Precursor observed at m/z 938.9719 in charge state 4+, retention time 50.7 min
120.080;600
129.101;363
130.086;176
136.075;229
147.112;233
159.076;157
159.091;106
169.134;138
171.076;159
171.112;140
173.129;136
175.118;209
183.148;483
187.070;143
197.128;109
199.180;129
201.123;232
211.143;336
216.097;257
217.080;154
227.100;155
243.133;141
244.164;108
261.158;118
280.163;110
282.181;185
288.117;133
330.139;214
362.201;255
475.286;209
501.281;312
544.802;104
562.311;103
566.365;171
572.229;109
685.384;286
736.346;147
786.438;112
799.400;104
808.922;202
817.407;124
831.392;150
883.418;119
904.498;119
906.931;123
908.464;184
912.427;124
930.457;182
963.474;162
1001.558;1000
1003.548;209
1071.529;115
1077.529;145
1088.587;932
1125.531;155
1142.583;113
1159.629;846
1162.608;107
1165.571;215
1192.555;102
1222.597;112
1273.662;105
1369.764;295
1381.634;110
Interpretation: ADTSSQGALVFLSKDYEIESQNPLASPTNTLLGSAK (0.90)
Molecular formula: C163H262N42O59 | Bonds covered: 14 of 35 | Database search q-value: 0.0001 | Source protein: FMR1-interacting protein NUFIP2 (NUFIP2, Q7Z417) | Residues: 604-639 | Protein's organism: Homo sapiens | Precursor neutral mass: 3751.858 Da | Residues the ladder does not order: A1-D2, S4-V10, L12-E17, E19-N22, P23-L24, T28-L31, G33-A35
Explained peaks: Imm-F = 120.080, y1-H2O = 129.101, y1-NH3 = 130.086, Imm-Y = 136.075, y1 = 147.112, a2 = 159.076, internal LG = 171.112, internal PL-CO = 183.148, b2 = 187.070, y2-NH3 = 201.123, internal PL = 211.143, internal SQ = 216.097, internal DT = 217.080, internal EI = 243.133, internal FL = 261.158, internal PLA = 282.181, b3 = 288.117, internal SQN = 330.139, y4 = 362.201, y5 = 475.286, y10++ = 501.281, y11++ = 544.802, b6-H2O = 572.229, y14++ = 685.384, y8-NH3 = 786.438, y9 = 904.498, b17++ = 906.931, b10-H2O = 912.427, b10 = 930.457, b18++ = 963.474, y10 = 1001.558, b11 = 1077.529, y11 = 1088.587, y12 = 1159.629, y22-H2O++ = 1165.571, b22++ = 1192.555, y14 = 1369.764

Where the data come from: Sample: Homo sapiens. Sample conditions: strain: A549; material: cell lysate immunoprecipitate; extract: anti-FLAG immunoprecipitation. The peptides come from proteins digested with trypsin. MS2 spectra: HCD, acquired on Orbitrap Exploris 480.